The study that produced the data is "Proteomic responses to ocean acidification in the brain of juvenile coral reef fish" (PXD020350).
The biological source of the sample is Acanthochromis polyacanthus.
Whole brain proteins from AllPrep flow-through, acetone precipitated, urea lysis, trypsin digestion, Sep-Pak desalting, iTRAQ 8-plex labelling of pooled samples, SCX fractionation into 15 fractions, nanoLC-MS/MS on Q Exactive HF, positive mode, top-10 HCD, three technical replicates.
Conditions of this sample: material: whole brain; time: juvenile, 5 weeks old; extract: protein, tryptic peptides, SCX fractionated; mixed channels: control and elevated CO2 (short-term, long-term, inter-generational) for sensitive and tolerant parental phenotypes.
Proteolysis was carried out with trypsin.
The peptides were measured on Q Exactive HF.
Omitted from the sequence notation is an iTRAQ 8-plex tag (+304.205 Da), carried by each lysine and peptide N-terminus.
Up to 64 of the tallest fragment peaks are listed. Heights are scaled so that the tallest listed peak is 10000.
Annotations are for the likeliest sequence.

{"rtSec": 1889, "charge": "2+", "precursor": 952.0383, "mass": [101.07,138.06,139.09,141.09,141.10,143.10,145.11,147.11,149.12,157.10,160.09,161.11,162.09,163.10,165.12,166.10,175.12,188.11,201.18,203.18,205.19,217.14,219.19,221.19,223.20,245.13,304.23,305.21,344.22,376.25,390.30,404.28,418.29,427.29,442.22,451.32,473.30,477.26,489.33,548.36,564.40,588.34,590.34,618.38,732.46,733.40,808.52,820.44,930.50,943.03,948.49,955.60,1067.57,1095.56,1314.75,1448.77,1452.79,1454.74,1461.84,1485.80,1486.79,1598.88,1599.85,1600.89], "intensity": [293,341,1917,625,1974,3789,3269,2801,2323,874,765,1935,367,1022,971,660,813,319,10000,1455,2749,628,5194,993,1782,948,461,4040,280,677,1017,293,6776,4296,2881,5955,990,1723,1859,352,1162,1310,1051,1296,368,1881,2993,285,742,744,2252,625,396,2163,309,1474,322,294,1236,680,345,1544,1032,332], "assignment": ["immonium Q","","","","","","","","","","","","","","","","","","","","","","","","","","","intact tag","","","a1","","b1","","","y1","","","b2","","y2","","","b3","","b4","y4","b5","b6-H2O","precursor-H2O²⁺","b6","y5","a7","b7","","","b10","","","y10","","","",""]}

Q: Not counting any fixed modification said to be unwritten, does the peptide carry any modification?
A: Negative.

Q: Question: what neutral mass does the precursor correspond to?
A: 1902.062 Da, found by subtracting 1.00728 from the m/z and multiplying the difference by 2.

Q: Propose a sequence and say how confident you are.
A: IAEDSQFPFIK [near certain, 99%]